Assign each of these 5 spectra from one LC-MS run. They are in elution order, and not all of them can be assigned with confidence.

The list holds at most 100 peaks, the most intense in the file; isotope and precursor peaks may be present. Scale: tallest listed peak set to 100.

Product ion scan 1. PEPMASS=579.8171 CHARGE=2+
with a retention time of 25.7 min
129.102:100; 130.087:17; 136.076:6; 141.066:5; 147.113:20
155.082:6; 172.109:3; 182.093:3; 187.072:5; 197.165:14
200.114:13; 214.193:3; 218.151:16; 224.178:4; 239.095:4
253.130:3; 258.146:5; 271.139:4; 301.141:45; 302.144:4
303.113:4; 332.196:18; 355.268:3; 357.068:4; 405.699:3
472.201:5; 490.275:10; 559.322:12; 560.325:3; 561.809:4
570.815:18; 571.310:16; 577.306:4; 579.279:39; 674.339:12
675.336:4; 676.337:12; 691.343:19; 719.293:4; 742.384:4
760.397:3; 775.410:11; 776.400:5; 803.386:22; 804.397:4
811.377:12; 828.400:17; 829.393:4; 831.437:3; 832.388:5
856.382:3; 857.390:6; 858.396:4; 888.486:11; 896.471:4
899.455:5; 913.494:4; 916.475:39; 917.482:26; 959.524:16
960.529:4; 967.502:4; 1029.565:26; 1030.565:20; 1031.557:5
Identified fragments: 129.102 y1-18, 130.087 y1-17, 147.113 y1, 172.109 a2, 182.093 b2-18, 218.151 y2, 253.130 b3-18, 271.139 b3, 405.699 b8-18^2, 570.815 precursor-18^2, 571.310 precursor-17^2, 676.337 y6, 691.343 b7, 775.410 y7, 811.377 b8-17, 828.400 b8, 888.486 y8, 959.524 y9, 960.529 y9 isotope
Top candidate: QAALVADHIAK plus a sodium ion in place of a proton (+21.982 Da), site not determined
Match confidence: 90%

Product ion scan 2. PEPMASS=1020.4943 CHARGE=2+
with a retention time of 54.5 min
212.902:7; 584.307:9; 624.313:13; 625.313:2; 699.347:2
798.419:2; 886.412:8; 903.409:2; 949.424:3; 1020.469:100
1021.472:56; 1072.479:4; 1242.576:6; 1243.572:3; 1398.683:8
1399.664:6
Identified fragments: 624.313 y5, 625.313 y5 isotope, 699.347 b6, 798.419 b7, 886.412 y7, 1072.479 y9, 1242.576 y11, 1243.572 y11 isotope, 1398.683 y13, 1399.664 b13-17
Top candidate: YLLDHGVAVADFN[+0.9840]QYGTR
Match confidence: 90%

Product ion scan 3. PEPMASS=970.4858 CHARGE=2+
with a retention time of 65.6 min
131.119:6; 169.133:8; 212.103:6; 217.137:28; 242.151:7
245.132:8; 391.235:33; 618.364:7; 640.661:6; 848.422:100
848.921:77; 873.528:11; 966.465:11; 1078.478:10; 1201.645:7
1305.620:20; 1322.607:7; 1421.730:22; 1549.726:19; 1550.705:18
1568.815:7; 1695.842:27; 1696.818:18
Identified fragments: 212.103 internal PGG, 217.137 a2, 245.132 b2, 391.235 y3, 618.364 y5, 848.422 y16^2, 848.921 y16^2 isotope, 966.465 y9, 1322.607 b13, 1549.726 b15, 1695.842 y16
Top candidate: LMPGGIYELGGPDVQPFK with a sodium ion in place of a proton (+21.982 Da); the site is not settled
Match confidence: 40%

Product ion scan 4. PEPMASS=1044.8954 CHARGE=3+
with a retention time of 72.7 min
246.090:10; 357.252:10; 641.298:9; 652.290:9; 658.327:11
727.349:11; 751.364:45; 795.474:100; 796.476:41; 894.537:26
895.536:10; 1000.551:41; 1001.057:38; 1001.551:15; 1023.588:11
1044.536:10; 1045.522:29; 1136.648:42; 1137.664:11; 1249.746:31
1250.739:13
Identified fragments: 357.252 y3, 652.290 internal PPEDVN, 795.474 y8, 796.476 y8 isotope, 894.537 y9, 895.536 y9 isotope, 1000.551 y19^2, 1001.057 y19^2 isotope, 1001.551 y19^2 2nd isotope, 1023.588 y10, 1136.648 y11, 1249.746 y12, 1250.739 y12 isotope
Top candidate: M[+15.9949]NIDAISIGSNPPEDVNVIIEVPVGGQPIK selected as M+1
Match confidence: 55%

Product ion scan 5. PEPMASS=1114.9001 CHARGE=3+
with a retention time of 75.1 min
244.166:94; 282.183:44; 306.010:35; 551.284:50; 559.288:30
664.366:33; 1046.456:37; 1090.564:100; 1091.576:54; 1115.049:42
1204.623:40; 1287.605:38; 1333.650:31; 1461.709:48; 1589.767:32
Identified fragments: 244.166 y2, 551.284 y5, 664.366 y6, 1046.456 b10, 1090.564 y10, 1091.576 y10 isotope, 1204.623 y11, 1287.605 b13, 1333.650 y12, 1461.709 y13, 1589.767 y14
Top candidate: AVEC[+57.0215]PFGEGVIGAPLAAIQQENPETVIGSYPK selected as M+1
Match confidence: 90%

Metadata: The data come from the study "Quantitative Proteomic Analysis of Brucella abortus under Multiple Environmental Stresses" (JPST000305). The specimen is from Brucella abortus. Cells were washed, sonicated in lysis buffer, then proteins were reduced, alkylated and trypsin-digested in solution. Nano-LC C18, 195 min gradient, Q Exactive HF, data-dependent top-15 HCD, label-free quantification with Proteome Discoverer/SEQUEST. Sample conditions: strain: 104-M; material: cells. Digest: trypsin.